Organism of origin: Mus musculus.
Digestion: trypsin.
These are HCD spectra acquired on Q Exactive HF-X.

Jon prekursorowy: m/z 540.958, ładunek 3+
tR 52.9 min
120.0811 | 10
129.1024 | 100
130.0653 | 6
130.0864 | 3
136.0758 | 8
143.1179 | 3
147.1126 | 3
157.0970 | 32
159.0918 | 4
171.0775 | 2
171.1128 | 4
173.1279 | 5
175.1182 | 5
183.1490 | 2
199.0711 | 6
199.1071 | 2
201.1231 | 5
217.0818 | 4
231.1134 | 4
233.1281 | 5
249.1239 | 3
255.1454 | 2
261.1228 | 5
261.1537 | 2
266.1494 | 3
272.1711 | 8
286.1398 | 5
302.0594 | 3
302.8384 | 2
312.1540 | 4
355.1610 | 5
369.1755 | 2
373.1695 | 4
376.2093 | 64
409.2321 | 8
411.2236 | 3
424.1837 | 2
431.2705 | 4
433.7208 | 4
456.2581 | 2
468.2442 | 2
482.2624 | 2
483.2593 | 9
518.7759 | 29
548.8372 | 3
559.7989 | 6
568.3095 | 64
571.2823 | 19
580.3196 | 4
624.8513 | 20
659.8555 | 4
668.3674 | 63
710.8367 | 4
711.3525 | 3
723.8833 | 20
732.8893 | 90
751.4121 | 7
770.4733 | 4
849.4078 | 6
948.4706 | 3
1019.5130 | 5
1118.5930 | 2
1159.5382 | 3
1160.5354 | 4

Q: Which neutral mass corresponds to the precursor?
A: With 1.00728 as the proton mass, (m/z − 1.00728) × 3 = 1619.852 Da.

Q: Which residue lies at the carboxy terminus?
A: It is arginine (R).

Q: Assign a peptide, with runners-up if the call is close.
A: GVESIVAVDWRHPR 99%

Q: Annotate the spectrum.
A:
m/z 129.1024: a2
m/z 143.1179: internal VA-CO
m/z 157.0970: b2
m/z 159.0918: imm(W)
m/z 171.1128: internal VA
m/z 173.1279: internal SI-CO
m/z 175.1182: y1
m/z 199.0711: internal ES-H2O
m/z 201.1231: internal SI
m/z 217.0818: internal ES
m/z 255.1454: y2-NH3
m/z 272.1711: y2
m/z 286.1398: b3
m/z 355.1610: b4-H2O
m/z 373.1695: b4
m/z 376.2093: y5 2+
m/z 409.2321: y3
m/z 433.7208: y6 2+
m/z 468.2442: b5-H2O
m/z 483.2593: y7 2+
m/z 518.7759: y8 2+
m/z 559.7989: y9-NH3 2+
m/z 568.3095: y9 2+
m/z 624.8513: y10 2+
m/z 659.8555: y11-NH3 2+
m/z 668.3674: y11 2+
m/z 723.8833: b13 2+
m/z 732.8893: y12 2+
m/z 751.4121: y5
m/z 849.4078: y6-NH3
m/z 1019.5130: y8-NH3
m/z 1118.5930: y9-NH3

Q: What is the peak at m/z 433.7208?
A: The identity of the m/z 433.7208 peak is y6 2+: the last 6 residues (DWRHPR), charge 2+.

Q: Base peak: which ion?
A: m/z 129.1024 corresponds to a2, i.e. the first 2 residues (GV), charge 1+, minus CO.

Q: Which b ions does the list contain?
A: b2, b3, b4 and b13.